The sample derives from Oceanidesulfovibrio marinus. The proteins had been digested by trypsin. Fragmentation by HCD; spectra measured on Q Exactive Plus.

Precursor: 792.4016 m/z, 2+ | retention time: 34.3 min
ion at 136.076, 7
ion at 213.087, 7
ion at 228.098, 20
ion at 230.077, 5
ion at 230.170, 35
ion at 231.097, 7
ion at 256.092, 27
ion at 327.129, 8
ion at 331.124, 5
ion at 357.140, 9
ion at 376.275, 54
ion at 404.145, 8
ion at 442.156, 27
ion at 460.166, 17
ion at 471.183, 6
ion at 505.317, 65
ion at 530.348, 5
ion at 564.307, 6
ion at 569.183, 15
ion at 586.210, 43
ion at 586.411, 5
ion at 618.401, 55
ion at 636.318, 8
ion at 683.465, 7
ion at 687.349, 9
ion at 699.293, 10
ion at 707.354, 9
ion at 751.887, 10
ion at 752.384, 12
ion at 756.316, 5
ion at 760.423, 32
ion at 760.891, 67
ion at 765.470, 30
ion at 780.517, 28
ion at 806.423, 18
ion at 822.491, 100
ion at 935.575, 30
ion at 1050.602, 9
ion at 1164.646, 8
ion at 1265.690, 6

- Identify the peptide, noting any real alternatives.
  [Acetyl]-M[Oxidation]ETNDLGFIEK[TMT6plex], 90%

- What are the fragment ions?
  - int. ET-H2O, 213.09
- int. ND, 230.08
- whole tag, 230.17
- int. ET, 231.10
- int. TND, 331.12
- y1, 376.28
- int. ETND, 460.17
- y2, 505.32
- y3, 618.40
- y4, 765.47
- y5, 822.49
- y6, 935.58
- y7, 1050.60
- y8, 1164.65
- y9, 1265.69